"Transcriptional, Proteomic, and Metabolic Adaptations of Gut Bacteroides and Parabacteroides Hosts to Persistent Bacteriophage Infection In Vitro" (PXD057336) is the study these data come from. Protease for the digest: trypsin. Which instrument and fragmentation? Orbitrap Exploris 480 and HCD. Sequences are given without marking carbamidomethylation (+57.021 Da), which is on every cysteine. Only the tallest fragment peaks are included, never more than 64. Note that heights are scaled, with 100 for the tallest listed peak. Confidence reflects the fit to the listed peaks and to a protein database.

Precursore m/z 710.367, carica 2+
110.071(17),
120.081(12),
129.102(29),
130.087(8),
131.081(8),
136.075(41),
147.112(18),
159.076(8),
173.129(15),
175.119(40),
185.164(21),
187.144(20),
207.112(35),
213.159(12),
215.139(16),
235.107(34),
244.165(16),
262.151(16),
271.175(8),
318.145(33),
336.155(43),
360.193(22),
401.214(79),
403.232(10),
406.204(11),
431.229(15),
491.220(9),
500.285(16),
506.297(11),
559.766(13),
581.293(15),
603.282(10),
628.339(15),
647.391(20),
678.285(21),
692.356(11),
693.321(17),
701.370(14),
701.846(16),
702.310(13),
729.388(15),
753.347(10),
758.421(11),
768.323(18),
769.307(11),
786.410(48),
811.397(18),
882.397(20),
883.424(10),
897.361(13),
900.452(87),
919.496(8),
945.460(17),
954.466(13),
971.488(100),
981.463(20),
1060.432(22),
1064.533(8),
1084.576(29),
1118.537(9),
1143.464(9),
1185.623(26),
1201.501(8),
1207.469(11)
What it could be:
  AYTLANGTQVPER 99%
Monoisotopic mass: 1418.7154 Da | Bonds covered: 10 of 12 | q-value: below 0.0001 | Protein: Single-stranded DNA-binding protein (ssb, A0A415A0G3) | Residues: 38-50 | Protein's organism: Bacteroides intestinalis | Observed mass: 1418.719 Da
Peak assignments:
y1 +R 175.119
y3 +PE 401.214
y4 +V 500.285
y5 +Q 628.339
y6 +T 729.388
y7 +G 786.410
y8 +N 900.452
y9 +A 971.488
y10 +L 1084.576
y11 +T 1185.623
b2 +AY 235.107
b3 +T 336.155
y8-NH3 883.424
y9-NH3 954.466
b3-H2O 318.145
b4-H2O 431.229
a2 207.112
prec-NH3 2+ 701.846
int GT-CO 131.081
int GT 159.076
int TL-CO 187.144
int TL 215.139
imm Y 136.075